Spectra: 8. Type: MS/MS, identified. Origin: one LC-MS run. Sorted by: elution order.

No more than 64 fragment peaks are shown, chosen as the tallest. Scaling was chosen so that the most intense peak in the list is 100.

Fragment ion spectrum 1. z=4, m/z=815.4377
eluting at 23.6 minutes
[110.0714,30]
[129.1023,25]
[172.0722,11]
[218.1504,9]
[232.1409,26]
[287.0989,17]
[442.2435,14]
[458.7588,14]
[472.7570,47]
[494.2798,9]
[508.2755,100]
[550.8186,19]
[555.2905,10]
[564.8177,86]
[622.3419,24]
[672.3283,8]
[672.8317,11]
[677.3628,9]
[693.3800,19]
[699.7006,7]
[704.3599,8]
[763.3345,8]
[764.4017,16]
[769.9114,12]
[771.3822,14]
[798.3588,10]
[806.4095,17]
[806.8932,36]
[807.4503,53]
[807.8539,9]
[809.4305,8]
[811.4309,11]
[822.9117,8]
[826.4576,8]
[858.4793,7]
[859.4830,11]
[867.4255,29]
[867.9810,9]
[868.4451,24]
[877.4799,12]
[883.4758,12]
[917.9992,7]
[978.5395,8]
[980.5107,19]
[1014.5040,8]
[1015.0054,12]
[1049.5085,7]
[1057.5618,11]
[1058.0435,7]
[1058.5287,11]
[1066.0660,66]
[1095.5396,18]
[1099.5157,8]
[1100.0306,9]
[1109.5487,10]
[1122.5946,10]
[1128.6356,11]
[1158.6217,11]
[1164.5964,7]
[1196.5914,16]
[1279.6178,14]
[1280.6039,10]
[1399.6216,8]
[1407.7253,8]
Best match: TREVLAHHAIPAGANLTVKDGETISAGTMVAK
Conf.: 0.90
Competing matches: nothing close
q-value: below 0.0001
Annotated peaks: Imm-H = 110.07; y1-H2O = 129.10; y2 = 218.15; b8++ = 472.76; b9++ = 508.28; b10++ = 564.82; y7 = 677.36; y14++ = 704.36; y8 = 764.40; b15++ = 769.91; b7 = 807.45; b16++ = 826.46; y9-H2O = 859.48; b17-H2O++ = 867.98; y9 = 877.48; y18++ = 918.00; y10 = 978.54; y22-NH3++ = 1057.56; y22++ = 1066.07; y23++ = 1122.59; b10 = 1128.64; y12 = 1164.60; y13 = 1279.62; y14 = 1407.73

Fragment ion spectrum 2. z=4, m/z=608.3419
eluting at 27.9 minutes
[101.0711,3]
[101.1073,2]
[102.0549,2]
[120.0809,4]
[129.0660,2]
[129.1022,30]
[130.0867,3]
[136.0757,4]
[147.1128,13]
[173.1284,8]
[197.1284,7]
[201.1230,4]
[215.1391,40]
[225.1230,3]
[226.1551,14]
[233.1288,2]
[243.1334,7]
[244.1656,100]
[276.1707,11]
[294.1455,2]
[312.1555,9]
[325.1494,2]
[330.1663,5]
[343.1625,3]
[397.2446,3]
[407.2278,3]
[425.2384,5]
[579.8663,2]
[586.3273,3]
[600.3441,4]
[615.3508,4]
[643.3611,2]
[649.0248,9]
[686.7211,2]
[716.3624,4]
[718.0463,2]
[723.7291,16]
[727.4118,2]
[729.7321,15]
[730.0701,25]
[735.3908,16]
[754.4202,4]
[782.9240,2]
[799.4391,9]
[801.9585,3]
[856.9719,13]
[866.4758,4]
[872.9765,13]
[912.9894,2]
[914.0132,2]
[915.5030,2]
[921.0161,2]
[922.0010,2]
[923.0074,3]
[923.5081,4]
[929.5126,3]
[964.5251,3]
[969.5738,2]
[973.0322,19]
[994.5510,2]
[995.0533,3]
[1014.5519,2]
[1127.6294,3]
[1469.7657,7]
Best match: EISIFKPSDRIGKPYIQVDPK
Conf.: 0.90
Competing matches: nothing close
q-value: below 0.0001
Annotated peaks: Imm-Q = 101.07; Imm-K = 101.11; a1 = 102.05; Imm-F = 120.08; y1-H2O = 129.10; y1-NH3 = 130.09; Imm-Y = 136.08; y1 = 147.11; internal-IS-CO = 173.13; internal-IS = 201.12; a2 = 215.14; b2-H2O = 225.12; y2-H2O = 226.16; b2 = 243.13; y2 = 244.17; internal-FK = 276.17; b3-H2O = 312.16; b3 = 330.17; internal-QVD = 343.16; b4-H2O = 425.24; internal-PYIQVD = 716.36; b13-H2O++ = 727.41; b19+++ = 729.73; y19+++ = 730.07; y14-H2O++ = 799.44; y15++ = 856.97; b15++ = 866.48; b16-H2O++ = 914.01; y16++ = 921.02; y17++ = 994.55; y17++ iso1 = 995.05

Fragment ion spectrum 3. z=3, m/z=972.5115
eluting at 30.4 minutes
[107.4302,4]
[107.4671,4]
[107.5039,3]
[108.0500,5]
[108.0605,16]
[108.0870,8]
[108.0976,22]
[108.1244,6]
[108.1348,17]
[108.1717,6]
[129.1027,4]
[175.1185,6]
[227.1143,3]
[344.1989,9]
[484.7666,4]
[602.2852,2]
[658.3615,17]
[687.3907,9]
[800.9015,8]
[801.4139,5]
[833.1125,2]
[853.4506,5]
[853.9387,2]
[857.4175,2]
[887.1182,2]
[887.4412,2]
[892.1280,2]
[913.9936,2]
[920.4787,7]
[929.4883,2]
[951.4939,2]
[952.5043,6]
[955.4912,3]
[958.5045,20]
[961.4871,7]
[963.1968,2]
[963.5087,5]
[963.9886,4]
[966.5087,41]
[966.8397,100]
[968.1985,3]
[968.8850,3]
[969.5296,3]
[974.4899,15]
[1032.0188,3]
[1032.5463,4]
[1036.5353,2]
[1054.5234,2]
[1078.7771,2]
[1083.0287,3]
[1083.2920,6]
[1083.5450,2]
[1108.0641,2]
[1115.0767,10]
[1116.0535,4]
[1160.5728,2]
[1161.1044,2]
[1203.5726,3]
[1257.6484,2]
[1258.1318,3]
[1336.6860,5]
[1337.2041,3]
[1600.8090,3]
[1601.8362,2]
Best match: SRPVRKEDLEQFDLIVGMDRENLR
Conf.: 0.90
Competing matches: nothing close
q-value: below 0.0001
Annotated peaks: y1 = 175.12; b2-NH3 = 227.11; y5++ = 344.20; b8++ = 484.77; y11++ = 658.36; y5 = 687.39; b13++ = 800.90; y14++ = 853.45; b15++ = 913.99; b8-NH3 = 951.49; b16++ = 963.51; precursor-H2O+++ = 966.51; precursor-NH3+++ = 966.84; y16++ = 974.49; y17++ = 1032.02; b19++ = 1115.08; y19++ = 1160.57; b21++ = 1257.65; y22++ = 1336.69; b13 = 1600.81

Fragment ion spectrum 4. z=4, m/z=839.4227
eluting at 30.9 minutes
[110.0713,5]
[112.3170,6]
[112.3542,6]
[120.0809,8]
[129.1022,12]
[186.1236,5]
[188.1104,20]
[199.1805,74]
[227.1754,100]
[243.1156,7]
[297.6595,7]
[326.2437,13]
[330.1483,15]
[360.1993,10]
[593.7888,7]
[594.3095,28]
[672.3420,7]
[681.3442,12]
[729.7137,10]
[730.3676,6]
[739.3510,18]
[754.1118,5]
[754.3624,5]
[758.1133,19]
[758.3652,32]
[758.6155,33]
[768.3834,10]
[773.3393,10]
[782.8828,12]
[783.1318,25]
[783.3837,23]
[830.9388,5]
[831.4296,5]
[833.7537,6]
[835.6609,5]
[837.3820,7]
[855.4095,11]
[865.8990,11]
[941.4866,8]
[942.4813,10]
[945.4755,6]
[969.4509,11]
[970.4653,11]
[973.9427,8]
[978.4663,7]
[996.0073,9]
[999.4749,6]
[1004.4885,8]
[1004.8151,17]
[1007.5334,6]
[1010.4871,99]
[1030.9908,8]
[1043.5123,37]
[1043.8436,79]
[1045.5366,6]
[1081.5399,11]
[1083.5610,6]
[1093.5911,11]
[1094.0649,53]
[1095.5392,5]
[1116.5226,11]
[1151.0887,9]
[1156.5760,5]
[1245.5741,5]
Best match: LIVPLNMRDGSVICIGKGNEEFNSSSPHGAGR
Conf.: 0.90
Competing matches: nothing close
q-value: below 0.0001
Annotated peaks: Imm-H = 110.07; Imm-F = 120.08; internal-GK = 186.12; a2 = 199.18; b2 = 227.18; y6++ = 297.66; b3 = 326.24; y4 = 360.20; y6 = 594.31; y7 = 681.34; y29++++ = 758.11; y29++++ iso1 = 758.37; y29++++ iso2 = 758.62; y8 = 768.38; y15++ = 773.34; y30++++ = 782.88; y30++++ iso1 = 783.13; y30++++ iso2 = 783.38; y16++ = 837.38; y9 = 855.41; y17++ = 865.90; y10 = 969.45; y19++ = 973.94; y29+++ = 1010.49; y30+++ = 1043.51; y30+++ iso1 = 1043.84; y11 = 1116.52; y12 = 1245.57

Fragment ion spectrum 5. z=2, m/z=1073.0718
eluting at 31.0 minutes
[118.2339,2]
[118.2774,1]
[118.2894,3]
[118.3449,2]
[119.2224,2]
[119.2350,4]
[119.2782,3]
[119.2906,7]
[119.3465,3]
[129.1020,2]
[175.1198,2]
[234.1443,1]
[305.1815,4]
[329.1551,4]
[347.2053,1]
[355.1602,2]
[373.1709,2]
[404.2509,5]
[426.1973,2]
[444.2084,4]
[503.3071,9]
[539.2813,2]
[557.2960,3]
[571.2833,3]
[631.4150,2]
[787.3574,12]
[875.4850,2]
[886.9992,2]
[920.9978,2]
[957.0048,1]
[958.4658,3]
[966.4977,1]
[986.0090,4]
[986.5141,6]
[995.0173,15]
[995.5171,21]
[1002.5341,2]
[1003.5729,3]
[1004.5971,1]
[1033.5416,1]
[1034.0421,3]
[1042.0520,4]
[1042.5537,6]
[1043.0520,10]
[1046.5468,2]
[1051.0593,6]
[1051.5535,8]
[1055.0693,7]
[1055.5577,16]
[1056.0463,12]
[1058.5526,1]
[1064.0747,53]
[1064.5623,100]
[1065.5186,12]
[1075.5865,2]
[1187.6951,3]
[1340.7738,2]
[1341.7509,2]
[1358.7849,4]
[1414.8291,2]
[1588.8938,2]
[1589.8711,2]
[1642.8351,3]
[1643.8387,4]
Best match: GRDIETDTLGILVSGDRTAR
Conf.: 0.90
Competing matches: nothing close
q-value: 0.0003
Annotated peaks: y1 = 175.12; b3 = 329.16; y3 = 347.21; y4 = 503.31; b5 = 571.28; b7 = 787.36; y18++ = 966.50; b19++ = 986.01; b19++ iso1 = 986.51; precursor-H2O++ = 1064.07; precursor-NH3++ = 1064.56; y13-H2O = 1340.77; y13-NH3 = 1341.75; y13 = 1358.78; b16 = 1642.84; b16 iso1 = 1643.84

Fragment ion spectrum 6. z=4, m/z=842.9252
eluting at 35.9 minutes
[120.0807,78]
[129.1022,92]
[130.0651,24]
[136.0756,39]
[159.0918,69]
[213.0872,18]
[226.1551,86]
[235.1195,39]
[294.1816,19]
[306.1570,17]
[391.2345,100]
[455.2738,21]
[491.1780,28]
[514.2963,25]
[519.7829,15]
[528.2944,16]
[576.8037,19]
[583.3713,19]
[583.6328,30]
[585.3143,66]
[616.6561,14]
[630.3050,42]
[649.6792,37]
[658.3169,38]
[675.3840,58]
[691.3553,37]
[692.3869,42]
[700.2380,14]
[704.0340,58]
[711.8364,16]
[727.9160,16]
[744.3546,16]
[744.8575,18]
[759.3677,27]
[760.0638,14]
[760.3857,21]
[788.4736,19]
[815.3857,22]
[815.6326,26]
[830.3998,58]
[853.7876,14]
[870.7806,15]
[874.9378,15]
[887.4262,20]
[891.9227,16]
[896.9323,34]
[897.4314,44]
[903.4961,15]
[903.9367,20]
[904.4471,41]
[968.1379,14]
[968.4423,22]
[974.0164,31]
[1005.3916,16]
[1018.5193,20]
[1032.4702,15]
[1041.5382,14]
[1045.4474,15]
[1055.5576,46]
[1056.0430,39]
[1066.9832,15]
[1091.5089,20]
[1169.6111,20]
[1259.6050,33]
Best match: ARADFSRDFLRAGGLDVVYPAGFQTPEDAAR
Conf.: 0.90
Competing matches: nothing close
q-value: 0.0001
Annotated peaks: Imm-F = 120.08; Imm-Y = 136.08; b16+++ = 583.63; b17+++ = 616.66; y12++ = 630.31; b18+++ = 649.68; y6 = 658.32; b19+++ = 704.03; y13++ = 711.84; y7 = 759.37; b21+++ = 760.06; b24+++ = 870.78; y8 = 887.43; b18++ = 974.02; y10 = 1091.51; y12 = 1259.61

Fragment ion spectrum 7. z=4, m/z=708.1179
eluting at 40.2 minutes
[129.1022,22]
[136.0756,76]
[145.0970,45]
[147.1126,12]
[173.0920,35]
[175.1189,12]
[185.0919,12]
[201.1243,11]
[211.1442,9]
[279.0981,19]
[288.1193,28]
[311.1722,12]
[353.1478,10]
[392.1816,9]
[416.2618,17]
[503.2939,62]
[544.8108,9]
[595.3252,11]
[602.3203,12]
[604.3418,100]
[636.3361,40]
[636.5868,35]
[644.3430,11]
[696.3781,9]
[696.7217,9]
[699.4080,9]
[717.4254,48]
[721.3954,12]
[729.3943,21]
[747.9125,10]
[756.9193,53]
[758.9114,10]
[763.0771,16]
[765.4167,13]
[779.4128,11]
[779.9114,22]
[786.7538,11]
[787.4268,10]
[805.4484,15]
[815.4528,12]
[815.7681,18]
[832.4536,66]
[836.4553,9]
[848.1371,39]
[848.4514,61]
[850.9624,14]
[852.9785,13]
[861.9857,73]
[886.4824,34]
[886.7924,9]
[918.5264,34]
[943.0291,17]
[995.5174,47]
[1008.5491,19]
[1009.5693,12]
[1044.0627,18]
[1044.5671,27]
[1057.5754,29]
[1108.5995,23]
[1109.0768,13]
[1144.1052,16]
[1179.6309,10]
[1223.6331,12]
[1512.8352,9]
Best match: TADPSAAEAMIAAIKEARDSGNSLGGVVK
Conf.: 0.99
Competing matches: nothing close
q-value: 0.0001
Annotated peaks: y1-H2O = 129.10; a2 = 145.10; y1 = 147.11; b2 = 173.09; b3 = 288.12; y26++++ = 636.34; y26++++ iso1 = 636.59; y21+++ = 696.38; y15++ = 758.91; y23+++ = 763.08; y24+++ = 786.75; y16++ = 815.45; y25+++ = 815.77; y17++ = 850.96; y18++ = 886.48; y19++ = 943.03; y20++ = 1008.55; y21++ = 1044.06; y21++ iso1 = 1044.57; y22++ = 1108.60; y23++ = 1144.11; y24++ = 1179.63
Likely interfering peptide: AGTVTEEKKPVTTVAPLLYDLTSLQR [z=4] - y1 = 175.12; y3 = 416.26; y4 = 503.29; y5 = 604.34; y6 = 717.43; y7 = 832.45; y8 = 995.52; b15 = 1512.84

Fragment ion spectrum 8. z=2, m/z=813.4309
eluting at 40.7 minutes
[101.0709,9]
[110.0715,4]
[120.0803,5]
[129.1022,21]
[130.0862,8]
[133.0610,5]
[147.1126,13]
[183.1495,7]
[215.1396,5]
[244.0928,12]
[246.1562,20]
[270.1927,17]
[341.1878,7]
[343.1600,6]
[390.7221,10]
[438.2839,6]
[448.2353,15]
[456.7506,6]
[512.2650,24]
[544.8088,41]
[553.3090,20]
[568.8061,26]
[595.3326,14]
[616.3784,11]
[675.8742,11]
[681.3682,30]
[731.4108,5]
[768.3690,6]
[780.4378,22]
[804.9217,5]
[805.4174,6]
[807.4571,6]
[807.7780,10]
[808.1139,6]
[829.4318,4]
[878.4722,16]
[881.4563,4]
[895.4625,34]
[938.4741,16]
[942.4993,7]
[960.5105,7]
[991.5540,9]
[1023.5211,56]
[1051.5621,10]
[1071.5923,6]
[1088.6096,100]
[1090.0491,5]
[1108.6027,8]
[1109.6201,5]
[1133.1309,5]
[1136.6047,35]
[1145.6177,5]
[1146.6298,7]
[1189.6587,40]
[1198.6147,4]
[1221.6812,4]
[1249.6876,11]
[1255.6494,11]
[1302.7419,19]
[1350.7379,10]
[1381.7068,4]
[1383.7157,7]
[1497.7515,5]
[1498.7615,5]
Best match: KNQGFLGLLMYDAR
Conf.: 0.90
Competing matches: nothing close
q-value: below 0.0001
Annotated peaks: Imm-Q = 101.07; Imm-F = 120.08; y2 = 246.16; y6 = 768.37; precursor-NH3++ = 804.92; precursor-NH3++ iso1 = 805.42; y7 = 881.46; y8 = 938.47; y9 = 1051.56; y10 = 1198.61; y11 = 1255.65; y12 = 1383.72; y13 = 1497.75; y13 iso1 = 1498.76
Likely interfering peptide: RIPADQVDQLLTPIFDREAIK [z=3] - y1 = 147.11; b2 = 270.19; b4 = 438.28; b5 = 553.31; y5 = 616.38; b6 = 681.37; b7 = 780.44; y7 = 878.47; b8 = 895.46; y8 = 991.55; b9 = 1023.52; y9 = 1088.61; b10 = 1136.60; y10 = 1189.66; b11 = 1249.69; y11 = 1302.74; b12 = 1350.74

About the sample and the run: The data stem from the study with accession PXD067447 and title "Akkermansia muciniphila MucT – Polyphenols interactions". Species: Akkermansia muciniphila ATCC BAA-835. Recorded for this sample: strain: MucT (ATCC BAA-835); material: cells; medium: basal medium; treatment: vehicle control; time: 12 h. The digesting enzyme was trypsin. Acquisition details: instrument Orbitrap Exploris 480, fragmentation HCD.